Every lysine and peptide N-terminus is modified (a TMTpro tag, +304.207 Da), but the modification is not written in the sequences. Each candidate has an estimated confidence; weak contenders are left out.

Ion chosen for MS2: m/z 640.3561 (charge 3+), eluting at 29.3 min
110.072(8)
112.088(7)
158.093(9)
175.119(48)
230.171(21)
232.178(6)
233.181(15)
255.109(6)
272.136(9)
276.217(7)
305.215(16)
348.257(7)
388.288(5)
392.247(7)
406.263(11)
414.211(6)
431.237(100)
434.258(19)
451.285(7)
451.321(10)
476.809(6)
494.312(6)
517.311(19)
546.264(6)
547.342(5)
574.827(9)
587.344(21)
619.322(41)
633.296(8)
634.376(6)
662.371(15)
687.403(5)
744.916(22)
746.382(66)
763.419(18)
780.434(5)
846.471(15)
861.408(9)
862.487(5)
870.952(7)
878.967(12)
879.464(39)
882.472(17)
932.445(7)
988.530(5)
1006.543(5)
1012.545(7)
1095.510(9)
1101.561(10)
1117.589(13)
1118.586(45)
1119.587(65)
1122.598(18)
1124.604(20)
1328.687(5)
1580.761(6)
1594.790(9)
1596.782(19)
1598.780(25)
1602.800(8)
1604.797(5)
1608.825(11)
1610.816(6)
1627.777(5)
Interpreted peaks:
y1	175.12
y4	431.24
y5	546.26
y6	633.30
y7	746.38
y8	861.41
y9	932.45
y10	1095.51
b1	392.25
b3++	494.31
b5++	587.34
b7++	687.40
b8++	744.92
b9++	780.43
y1-NH3	158.09
y2-NH3	272.14
y4-NH3	414.21
imm. R-NH3	112.09
whole tag	305.22
Ranking:
1. SKYADLSDAANR [high]
PTMs: only the fixed ones
Chemical formula: C70[13C]14H137N19[15N]4O27
Calculated monoisotopic mass: 1918.0405 Da
Precursor mass error: +3.1 ppm
Matched intensity: 37%
Backbone bonds with an ion: 10 of 11
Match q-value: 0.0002
Organism: Mus musculus
Stretches of unproven order: A10-N11

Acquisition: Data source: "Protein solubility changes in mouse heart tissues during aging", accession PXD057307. In terms of species, the sample is from Mus musculus. Experimental condition: material: heart tissue; fraction: 40. Enzyme: trypsin. Measured on Q Exactive HF (HCD).